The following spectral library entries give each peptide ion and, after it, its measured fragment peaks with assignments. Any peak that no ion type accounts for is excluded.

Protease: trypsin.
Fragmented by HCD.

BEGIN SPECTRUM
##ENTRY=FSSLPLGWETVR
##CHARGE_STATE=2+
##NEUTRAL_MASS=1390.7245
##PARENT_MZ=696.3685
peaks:
m/z 102.0547 (I 8) = imm. E, m/z 120.0801 (I 100) = imm. F,
m/z 159.0907 (I 9) = imm. W, m/z 175.1177 (I 9) = y1,
m/z 207.1112 (I 13) = a2, m/z 217.0964 (I 15) = b2-H2O,
m/z 235.1072 (I 11) = b2, m/z 304.1266 (I 47) = b3-H2O,
m/z 322.1379 (I 9) = b3, m/z 479.2581 (I 13) = y8^2,
m/z 747.3727 (I 16) = y6, m/z 860.4571 (I 7) = y7,
m/z 957.5082 (I 68) = y8
END SPECTRUM
Match confidence: near certain, 99%